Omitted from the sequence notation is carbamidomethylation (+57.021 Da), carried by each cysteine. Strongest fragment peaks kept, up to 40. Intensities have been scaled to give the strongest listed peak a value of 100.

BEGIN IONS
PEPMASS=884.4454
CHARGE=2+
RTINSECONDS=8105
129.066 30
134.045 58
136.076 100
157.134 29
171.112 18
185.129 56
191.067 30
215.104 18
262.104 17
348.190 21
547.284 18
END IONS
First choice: ALYAGAFTLAEALDVAGD, probability 90%
Calculated mass: 1766.8727 Da
Mass error: +2.0 ppm
Intensity explained: 100%
Cleavages seen: 6 of 17
Protein match: 1-(5-phosphoribosyl)-5-[(5-phosphoribosylamino)methylideneamino] imidazole-4-carboxamide isomerase (hisA, A0A4Y4B3E9)
Observed mass: 1766.876 Da
Order not fixed by the main ion series: A1-L2, A4-A6, F7-V15
Peak annotations: AG internal = 129.066, y1 = 134.045, Y immonium = 136.076, a2 = 157.134, VA internal = 171.112, b2 = 185.129, y2 = 191.067, DV internal = 215.104, y3 = 262.104, b3 = 348.190, b6 = 547.284

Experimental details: Origin (species): Microbacterium sp. Experimental condition: strain: HG3. Protease used: trypsin. Data acquired on Q Exactive HF.